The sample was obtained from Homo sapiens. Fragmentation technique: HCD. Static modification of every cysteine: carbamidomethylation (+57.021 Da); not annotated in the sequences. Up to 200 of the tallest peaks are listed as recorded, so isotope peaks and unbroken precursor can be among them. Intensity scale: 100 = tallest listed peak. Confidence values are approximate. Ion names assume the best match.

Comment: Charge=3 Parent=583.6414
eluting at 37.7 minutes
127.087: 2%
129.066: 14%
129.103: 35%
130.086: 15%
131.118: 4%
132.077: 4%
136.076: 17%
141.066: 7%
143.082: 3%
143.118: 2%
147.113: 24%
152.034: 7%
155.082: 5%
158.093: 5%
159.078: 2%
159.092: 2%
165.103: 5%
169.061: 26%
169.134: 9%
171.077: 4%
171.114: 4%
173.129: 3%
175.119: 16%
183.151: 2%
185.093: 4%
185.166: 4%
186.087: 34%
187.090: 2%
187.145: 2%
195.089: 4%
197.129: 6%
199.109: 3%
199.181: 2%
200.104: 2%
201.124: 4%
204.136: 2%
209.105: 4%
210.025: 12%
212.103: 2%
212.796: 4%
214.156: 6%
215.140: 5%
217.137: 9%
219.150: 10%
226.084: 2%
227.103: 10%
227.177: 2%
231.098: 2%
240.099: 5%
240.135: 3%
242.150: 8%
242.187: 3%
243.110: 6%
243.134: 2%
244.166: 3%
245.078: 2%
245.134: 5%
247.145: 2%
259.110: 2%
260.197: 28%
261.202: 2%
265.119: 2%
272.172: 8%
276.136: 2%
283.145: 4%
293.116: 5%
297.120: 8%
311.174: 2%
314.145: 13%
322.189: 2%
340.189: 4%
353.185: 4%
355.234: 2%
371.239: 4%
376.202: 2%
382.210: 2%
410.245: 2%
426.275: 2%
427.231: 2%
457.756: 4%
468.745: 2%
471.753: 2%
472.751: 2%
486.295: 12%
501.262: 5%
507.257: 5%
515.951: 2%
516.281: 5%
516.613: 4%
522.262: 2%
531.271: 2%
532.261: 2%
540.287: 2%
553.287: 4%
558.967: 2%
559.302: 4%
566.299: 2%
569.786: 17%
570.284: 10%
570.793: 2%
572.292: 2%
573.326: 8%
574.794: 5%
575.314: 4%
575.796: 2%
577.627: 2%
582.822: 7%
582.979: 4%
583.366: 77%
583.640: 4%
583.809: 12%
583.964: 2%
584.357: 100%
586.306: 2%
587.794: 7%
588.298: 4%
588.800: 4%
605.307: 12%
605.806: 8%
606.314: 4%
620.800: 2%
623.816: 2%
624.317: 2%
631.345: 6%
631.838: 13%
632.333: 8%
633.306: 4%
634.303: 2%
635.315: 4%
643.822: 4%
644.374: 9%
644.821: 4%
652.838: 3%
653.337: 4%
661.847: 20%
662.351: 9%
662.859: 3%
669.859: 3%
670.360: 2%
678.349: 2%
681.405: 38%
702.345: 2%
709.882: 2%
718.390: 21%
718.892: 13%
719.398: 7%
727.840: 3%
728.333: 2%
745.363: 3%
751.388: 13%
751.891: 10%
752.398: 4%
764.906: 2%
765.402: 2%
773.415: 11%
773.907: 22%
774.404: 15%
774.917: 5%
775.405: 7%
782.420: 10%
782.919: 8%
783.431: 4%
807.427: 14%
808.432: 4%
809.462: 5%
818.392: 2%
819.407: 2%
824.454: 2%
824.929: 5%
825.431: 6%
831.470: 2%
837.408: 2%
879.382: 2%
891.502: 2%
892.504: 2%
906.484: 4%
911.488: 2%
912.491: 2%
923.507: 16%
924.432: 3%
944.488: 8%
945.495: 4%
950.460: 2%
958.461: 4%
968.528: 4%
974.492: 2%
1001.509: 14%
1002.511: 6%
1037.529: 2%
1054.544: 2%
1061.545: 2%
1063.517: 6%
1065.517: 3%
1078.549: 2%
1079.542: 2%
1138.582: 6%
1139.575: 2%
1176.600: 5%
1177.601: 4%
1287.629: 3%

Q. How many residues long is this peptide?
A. 16 residues long.

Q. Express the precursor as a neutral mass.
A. Using (m/z − 1.00728) × 3, the mass is 1747.902 Da.

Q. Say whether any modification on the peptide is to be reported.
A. No reportable modification.

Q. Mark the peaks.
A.
y1-H2O 129.103
y1-NH3 130.086
immonium Y 136.076
internal AS-H2O 141.066
y1 147.113
a2 158.093
internal AS 159.078
b2-NH3 169.061
internal SP 185.093
b2 186.087
b2 isotope 187.090
internal HG 195.089
internal PE-CO 199.109
internal LL-CO 199.181
internal AH 209.105
internal QL-CO 214.156
internal EI-CO 215.140
internal PE 227.103
internal LL 227.177
internal QL 242.150
y2-H2O 242.187
internal EI 243.134
y2 260.197
y2 isotope 261.202
b3-NH3 297.120
b3 314.145
internal LAH 322.189
internal PEI 340.189
internal QLL 355.234
internal QLLA 426.275
b4 427.231
b9++ 471.753
y8++ 472.751
y4 486.295
y9++ 501.262
b10++ 553.287
y10++ 569.786
y10++ isotope 570.284
y5 573.326
parent+++ 583.640
y11++ 605.307
y11++ isotope 605.806
y11++ 2nd isotope 606.314
y12-H2O++ 652.838
y12-NH3++ 653.337
y12++ 661.847
y12++ isotope 662.351
y12++ 2nd isotope 662.859
y13-NH3++ 709.882
y13++ 718.390
y13++ isotope 718.892
y13++ 2nd isotope 719.398
b14++ 745.363
y14-H2O++ 773.415
y14-NH3++ 773.907
y14-NH3++ isotope 774.404
y14++ 782.420
y14++ isotope 782.919
y7 807.427
y7 isotope 808.432
y8 944.488
y8 isotope 945.495
y9 1001.509
y9 isotope 1002.511
y10 1138.582
b11 1176.600
b11 isotope 1177.601

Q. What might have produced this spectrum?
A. GQQLLAHGHYASPEIK, probability 0.99

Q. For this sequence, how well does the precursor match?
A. Since the calculated m/z is 583.6408, the error works out to +1.0 ppm.

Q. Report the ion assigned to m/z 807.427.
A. Ion y7 is the peak at m/z 807.427: the last 7 residues (YASPEIK), charge 1+.

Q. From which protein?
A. Spectrin alpha chain, non-erythrocytic 1 (SPTAN1, Q13813), residues 1402 to 1417.